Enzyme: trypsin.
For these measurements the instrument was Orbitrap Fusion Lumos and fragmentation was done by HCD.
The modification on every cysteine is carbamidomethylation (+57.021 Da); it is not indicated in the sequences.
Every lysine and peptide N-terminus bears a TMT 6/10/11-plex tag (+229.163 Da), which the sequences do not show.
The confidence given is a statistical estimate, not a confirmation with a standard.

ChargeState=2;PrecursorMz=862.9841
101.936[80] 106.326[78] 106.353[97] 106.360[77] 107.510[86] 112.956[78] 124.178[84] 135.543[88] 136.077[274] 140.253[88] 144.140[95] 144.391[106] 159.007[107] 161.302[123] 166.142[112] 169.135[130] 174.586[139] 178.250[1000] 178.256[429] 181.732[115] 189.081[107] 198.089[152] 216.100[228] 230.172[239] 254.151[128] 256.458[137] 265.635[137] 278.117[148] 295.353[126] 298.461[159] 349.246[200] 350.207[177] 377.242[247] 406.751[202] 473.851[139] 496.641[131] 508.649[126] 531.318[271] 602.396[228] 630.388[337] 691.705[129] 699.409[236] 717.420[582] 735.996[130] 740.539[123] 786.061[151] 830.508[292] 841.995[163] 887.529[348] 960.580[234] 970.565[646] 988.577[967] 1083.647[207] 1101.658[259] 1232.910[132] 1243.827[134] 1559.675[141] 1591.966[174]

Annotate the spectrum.
b1 +F 377.242
b3 +PG 531.318
b4 +V 630.388
b5 +S 717.420
b6 +L 830.508
b7 +G 887.529
b8 +T 988.577
b9 +I 1101.658
b5-H2O 699.409
b8-H2O 970.565
b9-H2O 1083.647
a1 349.246
a4 602.396
a8 960.580
internal NT-H2O 198.089
internal NT 216.100
internal PGV 254.151
internal YN 278.117
Imm-Y 136.077
intact tag 230.172

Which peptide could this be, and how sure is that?
FPGVSLGTIYNTLN
Probability: 99%

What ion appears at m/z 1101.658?
The signal at m/z 1101.658 is annotated b9: the first 9 residues (FPGVSLGTI), charge 1+.

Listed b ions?
b1, b3, b4, b5, b6, b7, b8 and b9.

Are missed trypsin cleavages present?
None.

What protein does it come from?
Ferric uptake regulator, Fur family (Dhaf_4078, B8FT71), residues 48 to 61.